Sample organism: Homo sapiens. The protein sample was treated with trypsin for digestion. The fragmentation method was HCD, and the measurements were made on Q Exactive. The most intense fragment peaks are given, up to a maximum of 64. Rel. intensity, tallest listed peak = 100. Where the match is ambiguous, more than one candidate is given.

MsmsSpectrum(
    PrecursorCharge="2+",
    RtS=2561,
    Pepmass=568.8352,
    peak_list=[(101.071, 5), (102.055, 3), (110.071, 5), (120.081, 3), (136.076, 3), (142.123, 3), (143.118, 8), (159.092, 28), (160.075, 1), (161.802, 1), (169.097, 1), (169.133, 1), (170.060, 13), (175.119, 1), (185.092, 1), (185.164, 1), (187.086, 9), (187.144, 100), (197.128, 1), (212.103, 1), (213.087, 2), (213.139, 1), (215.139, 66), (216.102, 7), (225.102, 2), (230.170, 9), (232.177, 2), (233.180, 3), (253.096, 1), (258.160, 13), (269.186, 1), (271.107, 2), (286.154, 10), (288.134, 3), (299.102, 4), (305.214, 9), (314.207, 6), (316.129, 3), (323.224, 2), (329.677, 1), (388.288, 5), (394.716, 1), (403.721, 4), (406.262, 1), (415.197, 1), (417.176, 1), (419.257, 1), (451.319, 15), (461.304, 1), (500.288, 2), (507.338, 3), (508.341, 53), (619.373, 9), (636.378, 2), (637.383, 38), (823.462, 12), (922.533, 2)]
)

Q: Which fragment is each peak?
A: 102.055 (immonium E) | 159.092 (immonium W) | 187.144 (a2) | 197.128 (b2-H2O) | 215.139 (b2) | 258.160 (VW-CO internal) | 286.154 (VW internal) | 288.134 (WE-CO internal) | 305.214 (intact tag) | 314.207 (b3) | 316.129 (WE internal) | 403.721 (y4-NH3++) | 415.197 (VWE internal) | 451.319 (y1) | 500.288 (b4) | 508.341 (y2) | 619.373 (y3-H2O) | 637.383 (y3) | 823.462 (y4) | 922.533 (y5)

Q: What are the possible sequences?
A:
- TIVWEGK[+304.2071]	98%

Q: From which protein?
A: GDP-mannose 4,6 dehydratase (GMDS, O60547), residues 295 to 301.